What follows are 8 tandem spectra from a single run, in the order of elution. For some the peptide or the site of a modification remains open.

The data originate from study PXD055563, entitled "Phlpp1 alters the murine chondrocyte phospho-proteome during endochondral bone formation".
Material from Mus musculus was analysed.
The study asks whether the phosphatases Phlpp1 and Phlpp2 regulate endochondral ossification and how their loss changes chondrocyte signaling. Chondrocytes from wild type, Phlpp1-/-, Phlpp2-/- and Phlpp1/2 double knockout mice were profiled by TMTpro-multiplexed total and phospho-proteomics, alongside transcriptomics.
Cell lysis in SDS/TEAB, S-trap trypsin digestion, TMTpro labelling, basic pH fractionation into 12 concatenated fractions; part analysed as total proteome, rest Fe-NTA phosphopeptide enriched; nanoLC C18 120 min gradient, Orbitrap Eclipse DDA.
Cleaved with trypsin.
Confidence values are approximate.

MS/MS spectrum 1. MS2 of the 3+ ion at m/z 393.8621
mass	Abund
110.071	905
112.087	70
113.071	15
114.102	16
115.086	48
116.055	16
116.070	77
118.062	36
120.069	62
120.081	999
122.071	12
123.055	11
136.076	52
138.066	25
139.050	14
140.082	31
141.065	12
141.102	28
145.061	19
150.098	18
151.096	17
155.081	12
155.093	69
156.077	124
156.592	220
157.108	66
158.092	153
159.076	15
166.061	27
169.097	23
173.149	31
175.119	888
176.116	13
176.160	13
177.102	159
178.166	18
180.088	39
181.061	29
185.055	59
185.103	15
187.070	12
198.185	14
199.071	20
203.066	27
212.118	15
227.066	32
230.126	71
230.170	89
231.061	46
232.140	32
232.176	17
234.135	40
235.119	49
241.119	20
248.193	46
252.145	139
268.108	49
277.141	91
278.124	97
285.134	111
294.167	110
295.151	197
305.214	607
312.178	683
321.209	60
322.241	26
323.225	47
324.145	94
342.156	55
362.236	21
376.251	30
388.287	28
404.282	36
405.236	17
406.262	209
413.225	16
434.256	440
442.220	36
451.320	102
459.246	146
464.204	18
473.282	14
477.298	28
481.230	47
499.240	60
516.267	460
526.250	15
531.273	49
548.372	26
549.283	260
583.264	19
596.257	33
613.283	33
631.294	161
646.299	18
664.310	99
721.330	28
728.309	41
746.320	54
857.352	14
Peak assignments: 110.07 (imm(H)); 112.09 (imm(R-NH3)); 120.08 (imm(F)); 156.59 (y2²⁺); 157.11 (y1-H2O); 158.09 (y1-NH3); 175.12 (y1); 203.07 (internal N(deam)D-CO); 230.13 (y3²⁺); 231.06 (internal N(deam)D); 285.13 (internal FH); 294.17 (y2-H2O); 295.15 (y2-NH3); 305.21 (tag ion); 312.18 (y2); 342.16 (internal GFH); 406.26 (a1); 434.26 (b1); 442.22 (y3-NH3); 459.25 (y3); 499.24 (y4-NH3); 516.27 (y4); 531.27 (b2-H2O); 549.28 (b2); 613.28 (y5-H2O); 631.29 (y5); 646.30 (b3-H2O); 664.31 (b3); 721.33 (b4); 728.31 (y6-H2O); 746.32 (y6)
Putative IDs: {"(tmtpro)-EN(deam)DGFHR": "high"}
Modifications: a TMTpro tag on the N-terminus and deamidation on N2; Monoisotopic mass: 1178.5641 Da; Explained intensity: 74%

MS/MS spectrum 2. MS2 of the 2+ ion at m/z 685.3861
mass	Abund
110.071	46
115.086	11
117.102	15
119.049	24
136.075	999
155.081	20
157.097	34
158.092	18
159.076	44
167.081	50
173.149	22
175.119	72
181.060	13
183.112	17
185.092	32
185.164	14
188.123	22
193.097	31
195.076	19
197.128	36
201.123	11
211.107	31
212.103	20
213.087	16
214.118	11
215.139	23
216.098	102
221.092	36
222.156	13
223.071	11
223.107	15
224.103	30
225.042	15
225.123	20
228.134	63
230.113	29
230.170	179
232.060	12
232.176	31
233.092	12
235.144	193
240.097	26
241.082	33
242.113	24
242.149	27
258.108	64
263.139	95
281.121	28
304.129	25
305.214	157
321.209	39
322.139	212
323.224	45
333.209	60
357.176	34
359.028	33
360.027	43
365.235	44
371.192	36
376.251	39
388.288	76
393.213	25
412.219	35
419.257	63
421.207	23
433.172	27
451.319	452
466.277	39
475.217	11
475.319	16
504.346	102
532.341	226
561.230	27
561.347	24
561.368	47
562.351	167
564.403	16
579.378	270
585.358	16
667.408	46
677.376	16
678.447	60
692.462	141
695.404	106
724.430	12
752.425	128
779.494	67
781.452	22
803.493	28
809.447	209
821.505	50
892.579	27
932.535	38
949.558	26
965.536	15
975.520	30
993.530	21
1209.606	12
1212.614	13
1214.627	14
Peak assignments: 136.08 (imm(Y)); 159.08 (b2); 193.10 (internal GY-CO); 221.09 (internal GY); 228.13 (internal VQ); 230.11 (internal QE-CO); 235.14 (internal YV-CO); 240.10 (internal QE-H2O); 242.15 (internal LQ); 258.11 (internal QE); 263.14 (internal YV); 304.13 (b3-H2O); 305.21 (tag ion); 322.14 (b3); 357.18 (internal VQE); 371.19 (internal QEL); 393.21 (a4); 421.21 (b4); 451.32 (y1); 466.28 (y5-H2O²⁺); 561.37 (y2-H2O); 562.35 (y2-NH3); 579.38 (y2); 692.46 (y3); 803.49 (y4-H2O); 821.51 (y4); 932.54 (y5-NH3); 949.56 (y5)
Putative IDs: {"TGYVQELQK(tmtpro)": "high"}
Modifications: a TMTpro tag on K9; Monoisotopic mass: 1368.7574 Da; Explained intensity: 54%

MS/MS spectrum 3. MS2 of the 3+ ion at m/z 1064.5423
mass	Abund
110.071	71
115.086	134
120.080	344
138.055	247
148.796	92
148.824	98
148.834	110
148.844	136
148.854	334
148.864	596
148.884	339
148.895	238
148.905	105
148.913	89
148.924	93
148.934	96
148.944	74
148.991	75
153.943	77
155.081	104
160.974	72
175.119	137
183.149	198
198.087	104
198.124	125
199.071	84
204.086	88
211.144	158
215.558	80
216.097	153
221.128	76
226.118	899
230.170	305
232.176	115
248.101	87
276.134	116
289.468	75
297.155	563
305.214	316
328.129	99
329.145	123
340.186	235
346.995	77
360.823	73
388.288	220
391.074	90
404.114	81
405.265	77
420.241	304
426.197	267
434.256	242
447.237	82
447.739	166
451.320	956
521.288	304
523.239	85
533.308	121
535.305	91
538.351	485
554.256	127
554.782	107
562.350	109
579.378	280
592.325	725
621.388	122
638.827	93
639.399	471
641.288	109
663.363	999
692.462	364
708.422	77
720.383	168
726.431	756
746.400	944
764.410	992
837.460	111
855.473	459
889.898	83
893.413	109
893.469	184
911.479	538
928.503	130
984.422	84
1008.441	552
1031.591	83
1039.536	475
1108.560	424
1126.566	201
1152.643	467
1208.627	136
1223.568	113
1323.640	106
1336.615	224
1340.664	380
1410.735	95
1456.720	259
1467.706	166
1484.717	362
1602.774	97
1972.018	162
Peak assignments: 120.08 (imm(F)); 183.15 (internal PL-CO); 198.09 (internal QS-H2O); 198.12 (internal PQ-CO); 211.14 (internal PL); 216.10 (internal QS); 226.12 (internal PQ); 276.13 (internal FQ); 297.16 (internal PQA); 305.21 (tag ion); 329.15 (internal QAE); 340.19 (internal PLE); 420.24 (b1); 426.20 (internal PQAE); 451.32 (y1); 521.29 (b2); 533.31 (y7²⁺); 538.35 (y2); 554.26 (internal PQAEQ); 592.33 (b3); 621.39 (y3-H2O); 639.40 (y3); 641.29 (internal PQAEQS); 663.36 (b4); 708.42 (y4-H2O); 726.43 (y4); 746.40 (b5-H2O); 764.41 (b5); 837.46 (y5-H2O); 855.47 (y5); 893.47 (b6-H2O); 911.48 (b6); 1039.54 (b7); 1108.56 (b8-H2O); 1126.57 (b8); 1152.64 (y8); 1323.64 (b10-NH3); 1340.66 (b10); 1456.72 (a12); 1484.72 (b12)
Putative IDs: {"(tmtpro)-DTAATFQSVDGSPQAEQSPLESTSK(tmtpro) as its M+2 isotope": "high"}
Modifications: a TMTpro tag on the N-terminus and a TMTpro tag on K25; Monoisotopic mass: 3188.5970 Da; Explained intensity: 63%

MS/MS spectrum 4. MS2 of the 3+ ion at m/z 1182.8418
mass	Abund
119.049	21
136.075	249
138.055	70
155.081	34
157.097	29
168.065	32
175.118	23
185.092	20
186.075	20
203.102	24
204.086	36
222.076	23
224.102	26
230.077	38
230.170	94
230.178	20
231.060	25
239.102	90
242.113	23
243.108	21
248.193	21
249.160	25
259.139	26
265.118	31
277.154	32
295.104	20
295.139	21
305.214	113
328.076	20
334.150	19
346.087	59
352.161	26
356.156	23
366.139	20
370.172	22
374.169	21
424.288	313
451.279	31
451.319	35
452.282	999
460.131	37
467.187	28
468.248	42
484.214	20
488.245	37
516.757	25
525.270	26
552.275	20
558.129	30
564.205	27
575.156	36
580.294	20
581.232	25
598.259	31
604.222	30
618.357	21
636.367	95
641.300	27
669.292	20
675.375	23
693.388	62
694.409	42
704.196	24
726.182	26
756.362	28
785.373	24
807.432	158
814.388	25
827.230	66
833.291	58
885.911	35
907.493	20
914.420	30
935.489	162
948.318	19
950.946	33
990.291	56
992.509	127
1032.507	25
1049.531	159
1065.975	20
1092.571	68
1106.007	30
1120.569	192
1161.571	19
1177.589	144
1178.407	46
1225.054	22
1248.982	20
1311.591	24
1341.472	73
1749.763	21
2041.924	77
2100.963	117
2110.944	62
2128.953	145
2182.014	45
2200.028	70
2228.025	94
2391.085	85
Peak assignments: 136.08 (imm(Y)); 155.08 (internal GP); 157.10 (internal PS-CO); 185.09 (internal PS); 224.10 (internal PSG-H2O); 230.08 (internal DN); 239.10 (y2); 242.11 (internal PSG); 243.11 (internal NQ); 249.16 (internal LY-CO); 265.12 (internal YT); 277.15 (internal LY); 305.21 (tag ion); 356.16 (internal PSGN); 370.17 (internal GPSQ); 424.29 (a1); 452.28 (b1); 484.21 (internal PSGNQ); 604.22 (y5); 618.36 (b3-H2O); 636.37 (b3); 675.38 (b4-H2O); 693.39 (b4); 807.43 (b5); 833.29 (y7); 907.49 (a6); 935.49 (b6); 948.32 (y8); 992.51 (b7); 1032.51 (b8-NH3); 1049.53 (b8); 1092.57 (a9); 1120.57 (b9); 1177.59 (b10); 1178.41 (y10); 1341.47 (y11)
Putative IDs: {"(tmtpro)-FPSGNQGGAGPSQGSGGGTGGSVYTEDNDDDLYG with a sodium ion in place of a proton (+21.982 Da) (unlocalised)": "low"}

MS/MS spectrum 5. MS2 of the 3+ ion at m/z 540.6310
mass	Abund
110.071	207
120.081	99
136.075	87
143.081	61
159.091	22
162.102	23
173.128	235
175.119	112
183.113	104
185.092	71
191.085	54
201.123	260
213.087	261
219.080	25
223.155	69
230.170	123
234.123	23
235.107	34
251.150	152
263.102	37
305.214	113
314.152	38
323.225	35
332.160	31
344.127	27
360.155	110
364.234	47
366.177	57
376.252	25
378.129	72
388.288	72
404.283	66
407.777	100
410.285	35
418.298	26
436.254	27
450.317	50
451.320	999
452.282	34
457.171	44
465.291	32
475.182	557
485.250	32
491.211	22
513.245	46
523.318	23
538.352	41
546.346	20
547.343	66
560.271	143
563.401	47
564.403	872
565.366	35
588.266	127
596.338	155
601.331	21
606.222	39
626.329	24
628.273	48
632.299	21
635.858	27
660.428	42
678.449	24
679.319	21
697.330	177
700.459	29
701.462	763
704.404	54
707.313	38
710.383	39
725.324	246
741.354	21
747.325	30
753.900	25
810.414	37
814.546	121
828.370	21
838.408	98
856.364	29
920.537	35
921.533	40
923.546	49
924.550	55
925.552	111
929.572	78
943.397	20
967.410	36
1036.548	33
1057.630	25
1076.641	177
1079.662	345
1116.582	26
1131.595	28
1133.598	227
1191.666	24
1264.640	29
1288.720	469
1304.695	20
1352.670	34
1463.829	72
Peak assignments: 110.07 (imm(H)); 120.08 (imm(F)); 173.13 (a2); 183.11 (b2-H2O); 185.09 (internal PD-CO); 191.09 (internal SM-CO); 201.12 (b2); 213.09 (internal PD); 219.08 (internal SM); 223.16 (internal LH-CO); 235.11 (internal DF-CO); 251.15 (internal LH); 263.10 (internal DF); 305.21 (tag ion); 314.15 (b3-H2O); 332.16 (b3); 344.13 (internal MPD); 360.16 (internal PDF); 364.23 (internal LHL); 366.18 (internal DLH); 378.13 (internal DFD); 407.78 (y4²⁺); 451.32 (y1); 465.29 (y5²⁺); 475.18 (internal PDFD); 491.21 (internal DFDL); 513.25 (internal FDLH); 564.40 (y2); 588.27 (internal PDFDL); 596.34 (y7²⁺); 635.86 (y8-H2O²⁺); 701.46 (y3); 710.38 (y9²⁺); 725.32 (internal PDFDLH); 753.90 (y10²⁺); 814.55 (y4); 929.57 (y5); 1076.64 (y6); 1191.67 (y7); 1288.72 (y8)
Putative IDs: {"ISMPDFDLHLK(tmtpro)": "high"}
Modifications: a TMTpro tag on K11; Monoisotopic mass: 1618.8714 Da; Explained intensity: 68%

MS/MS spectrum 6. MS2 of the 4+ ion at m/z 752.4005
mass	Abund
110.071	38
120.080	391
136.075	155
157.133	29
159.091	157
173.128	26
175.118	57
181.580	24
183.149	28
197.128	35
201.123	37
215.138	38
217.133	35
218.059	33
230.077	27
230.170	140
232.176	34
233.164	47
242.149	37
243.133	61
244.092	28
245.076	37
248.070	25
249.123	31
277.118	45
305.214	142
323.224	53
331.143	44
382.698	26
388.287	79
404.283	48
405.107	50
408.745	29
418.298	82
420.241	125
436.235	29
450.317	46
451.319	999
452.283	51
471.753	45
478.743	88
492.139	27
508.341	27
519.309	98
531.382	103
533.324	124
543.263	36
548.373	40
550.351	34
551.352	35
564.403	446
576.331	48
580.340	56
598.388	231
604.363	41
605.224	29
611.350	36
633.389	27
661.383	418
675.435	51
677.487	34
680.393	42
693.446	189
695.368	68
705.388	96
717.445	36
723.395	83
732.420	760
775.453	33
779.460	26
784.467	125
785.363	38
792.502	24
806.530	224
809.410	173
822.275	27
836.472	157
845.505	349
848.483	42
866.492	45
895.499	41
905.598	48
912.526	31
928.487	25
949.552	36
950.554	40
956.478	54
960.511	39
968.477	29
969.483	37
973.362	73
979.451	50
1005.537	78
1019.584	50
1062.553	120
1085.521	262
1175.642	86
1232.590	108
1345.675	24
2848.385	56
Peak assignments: 173.13 (internal LS-CO); 201.12 (internal LS); 215.14 (internal EL-CO); 218.06 (internal C(cam)G); 242.15 (internal LQ); 243.13 (internal EL); 245.08 (internal DE); 248.07 (internal SC(cam)); 305.21 (tag ion); 331.14 (internal IC(cam)G); 405.11 (internal C(cam)DE); 420.24 (b1); 451.32 (y1); 492.14 (internal SC(cam)DE); 533.32 (b2); 564.40 (y2); 633.39 (a3); 661.38 (b3); 675.44 (y3-H2O); 693.45 (y3); 732.42 (b4); 806.53 (y4); 845.51 (b5); 905.60 (y5); 1005.54 (b6); 1062.55 (b7); 1175.64 (b8)
Putative IDs: {"(tmtpro)-DLQAIC(cam)GLSC(cam)DELSSM(ox)VLELK(tmtpro) as its M+1 isotope": "fairly high"}
Modifications: a TMTpro tag on the N-terminus, carbamidomethylation on C6, carbamidomethylation on C10, oxidation on M16 and a TMTpro tag on K21; Monoisotopic mass: 3004.5416 Da; Explained intensity: 49%

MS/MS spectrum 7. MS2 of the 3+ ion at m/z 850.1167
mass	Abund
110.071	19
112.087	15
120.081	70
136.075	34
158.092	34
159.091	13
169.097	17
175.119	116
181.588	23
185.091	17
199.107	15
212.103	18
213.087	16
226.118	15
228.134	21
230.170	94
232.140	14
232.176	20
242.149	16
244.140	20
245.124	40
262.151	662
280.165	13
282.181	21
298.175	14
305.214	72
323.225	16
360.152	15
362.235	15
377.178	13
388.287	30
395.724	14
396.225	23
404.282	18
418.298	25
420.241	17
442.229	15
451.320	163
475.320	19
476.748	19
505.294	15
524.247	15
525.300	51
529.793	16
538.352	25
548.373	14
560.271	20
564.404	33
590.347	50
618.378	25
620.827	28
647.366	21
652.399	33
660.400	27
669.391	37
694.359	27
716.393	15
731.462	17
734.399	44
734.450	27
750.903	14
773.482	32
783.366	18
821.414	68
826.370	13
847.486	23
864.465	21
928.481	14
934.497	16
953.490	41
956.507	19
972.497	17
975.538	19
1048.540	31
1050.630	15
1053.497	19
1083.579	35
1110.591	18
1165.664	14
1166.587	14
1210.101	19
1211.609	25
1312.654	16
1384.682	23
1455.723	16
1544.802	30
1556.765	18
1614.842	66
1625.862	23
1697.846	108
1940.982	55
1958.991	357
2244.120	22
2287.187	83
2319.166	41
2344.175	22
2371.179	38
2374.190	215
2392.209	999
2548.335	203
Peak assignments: none made
Putative IDs: unidentified

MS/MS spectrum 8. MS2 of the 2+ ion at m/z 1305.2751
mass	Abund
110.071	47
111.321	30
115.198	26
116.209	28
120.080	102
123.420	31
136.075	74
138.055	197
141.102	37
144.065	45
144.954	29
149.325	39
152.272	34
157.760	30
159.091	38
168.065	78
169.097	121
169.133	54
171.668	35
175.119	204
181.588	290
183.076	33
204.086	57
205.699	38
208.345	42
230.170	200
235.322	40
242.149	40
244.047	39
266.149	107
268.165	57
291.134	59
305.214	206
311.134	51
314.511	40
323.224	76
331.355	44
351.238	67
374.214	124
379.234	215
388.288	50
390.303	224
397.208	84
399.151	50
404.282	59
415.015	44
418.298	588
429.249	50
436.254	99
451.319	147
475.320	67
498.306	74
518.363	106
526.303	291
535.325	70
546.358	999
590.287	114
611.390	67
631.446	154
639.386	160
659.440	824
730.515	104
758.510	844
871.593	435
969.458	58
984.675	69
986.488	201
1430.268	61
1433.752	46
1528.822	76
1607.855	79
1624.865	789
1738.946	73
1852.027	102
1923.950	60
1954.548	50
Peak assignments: 120.08 (imm(F)); 141.10 (internal PA-CO); 169.10 (internal PA); 175.12 (y1); 242.15 (internal QL); 266.15 (internal PPA); 268.17 (internal PAV); 305.21 (tag ion); 374.21 (y3); 379.23 (internal LPPA); 390.30 (a1); 397.21 (internal PAVE); 418.30 (b1); 429.25 (internal PALF); 518.36 (a2); 526.30 (internal PPALF); 546.36 (b2); 590.29 (y5); 631.45 (a3); 639.39 (internal PPALFI); 659.44 (b3); 730.52 (a4); 758.51 (b4); 871.59 (b5); 969.46 (y9-NH3); 984.68 (b6); 986.49 (y9); 1624.87 (y15)
Putative IDs: {"(tmtpro)-LQLVLLPPALFIPAVESEAQR as its M+1 isotope": "high"}
Modifications: a TMTpro tag on the N-terminus; Monoisotopic mass: 2607.5324 Da; Explained intensity: 70%